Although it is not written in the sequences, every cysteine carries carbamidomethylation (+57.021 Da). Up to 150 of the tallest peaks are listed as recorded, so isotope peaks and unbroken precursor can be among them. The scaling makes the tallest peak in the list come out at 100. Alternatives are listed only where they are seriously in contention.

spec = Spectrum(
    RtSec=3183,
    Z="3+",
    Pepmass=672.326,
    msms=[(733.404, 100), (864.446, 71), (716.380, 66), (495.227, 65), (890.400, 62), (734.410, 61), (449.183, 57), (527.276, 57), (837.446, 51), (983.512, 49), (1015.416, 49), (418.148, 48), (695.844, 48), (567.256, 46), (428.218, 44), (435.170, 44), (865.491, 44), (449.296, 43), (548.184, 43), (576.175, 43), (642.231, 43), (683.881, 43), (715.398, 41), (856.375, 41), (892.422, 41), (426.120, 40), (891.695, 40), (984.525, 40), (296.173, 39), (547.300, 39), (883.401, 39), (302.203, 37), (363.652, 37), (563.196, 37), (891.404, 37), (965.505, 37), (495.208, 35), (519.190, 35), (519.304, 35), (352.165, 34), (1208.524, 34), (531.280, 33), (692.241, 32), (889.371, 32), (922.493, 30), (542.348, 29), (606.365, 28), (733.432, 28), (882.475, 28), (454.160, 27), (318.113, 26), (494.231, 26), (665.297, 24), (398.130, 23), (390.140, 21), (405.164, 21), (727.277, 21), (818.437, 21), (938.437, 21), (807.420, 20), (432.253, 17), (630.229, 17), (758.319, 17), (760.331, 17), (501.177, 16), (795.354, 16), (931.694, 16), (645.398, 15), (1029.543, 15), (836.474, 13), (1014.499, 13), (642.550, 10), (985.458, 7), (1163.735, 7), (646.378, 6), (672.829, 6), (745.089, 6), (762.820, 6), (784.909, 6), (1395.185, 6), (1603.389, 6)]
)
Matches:
  GRVYAVSMFNPQGNDMTK (90%)
PTMs: none
Molecular formula: C86H135N25O27S2
Monoisotopic mass: 2013.9401 Da
Share of listed intensity explained: 23%
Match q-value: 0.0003
Fragment matches: b3-NH3+ (296.173) | y4+ (494.231) | a5+ (519.304) | b5+ (547.300) | y10-H2O++ (567.256) | b6+ (646.378) | y6+ (665.297) | b7-H2O+ (715.398) | b7-NH3+ (716.380) | b7+ (733.404) | b7+ isotope (734.410) | b8+ (864.446) | y16-H2O++ (892.422)

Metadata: Digestion protease: trypsin.